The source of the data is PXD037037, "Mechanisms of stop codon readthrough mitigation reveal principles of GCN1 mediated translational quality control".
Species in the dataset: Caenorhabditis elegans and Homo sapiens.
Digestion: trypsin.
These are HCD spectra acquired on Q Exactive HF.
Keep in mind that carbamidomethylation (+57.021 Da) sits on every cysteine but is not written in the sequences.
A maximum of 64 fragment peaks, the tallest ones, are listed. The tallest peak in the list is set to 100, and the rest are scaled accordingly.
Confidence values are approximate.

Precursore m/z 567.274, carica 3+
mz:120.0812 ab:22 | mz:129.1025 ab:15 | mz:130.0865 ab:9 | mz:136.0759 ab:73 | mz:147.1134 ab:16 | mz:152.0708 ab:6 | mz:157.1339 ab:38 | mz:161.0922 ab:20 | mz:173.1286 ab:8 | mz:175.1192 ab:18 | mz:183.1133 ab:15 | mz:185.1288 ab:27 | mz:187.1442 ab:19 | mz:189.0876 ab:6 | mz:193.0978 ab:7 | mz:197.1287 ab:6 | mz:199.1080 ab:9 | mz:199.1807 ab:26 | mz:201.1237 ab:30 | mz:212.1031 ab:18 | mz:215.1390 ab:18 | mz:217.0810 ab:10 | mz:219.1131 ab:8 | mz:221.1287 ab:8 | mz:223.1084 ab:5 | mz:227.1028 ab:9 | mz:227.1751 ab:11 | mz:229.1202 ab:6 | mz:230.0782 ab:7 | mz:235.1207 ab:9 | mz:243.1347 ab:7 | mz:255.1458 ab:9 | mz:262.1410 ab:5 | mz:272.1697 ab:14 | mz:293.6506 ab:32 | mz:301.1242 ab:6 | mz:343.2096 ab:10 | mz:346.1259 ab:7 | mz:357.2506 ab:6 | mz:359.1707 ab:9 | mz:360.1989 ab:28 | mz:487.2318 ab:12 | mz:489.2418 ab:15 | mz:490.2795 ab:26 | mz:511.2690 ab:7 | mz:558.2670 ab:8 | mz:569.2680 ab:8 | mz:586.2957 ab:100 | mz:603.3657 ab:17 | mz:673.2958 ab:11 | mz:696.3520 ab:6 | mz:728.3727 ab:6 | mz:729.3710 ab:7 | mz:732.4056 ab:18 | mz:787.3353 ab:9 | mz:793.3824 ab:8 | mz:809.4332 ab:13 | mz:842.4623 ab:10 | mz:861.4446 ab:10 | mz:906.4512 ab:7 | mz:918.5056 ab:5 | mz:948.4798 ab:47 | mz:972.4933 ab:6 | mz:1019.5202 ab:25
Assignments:
imm(F)	120.0812
y1	175.1192
a2	201.1237
b2	229.1202
y6(2+)	293.6506
PNF internal	359.1707
y4	360.1989
PNFQ internal	487.2318
y5	489.2418
PNFQA internal	558.2670
b5-H2O	569.2680
y6	586.2957
PNFQAD internal	673.2958
What it could be:
* EVPNFQADNVPEAGGR (90%)
Explained intensity: 30%
Source protein: Neuropeptide-Like Protein (nlp-39, O17707)
Position in protein: 49-64
Taxon: Caenorhabditis elegans
Order not shown by the fragments: E1-V2, P3-V10, A13-G15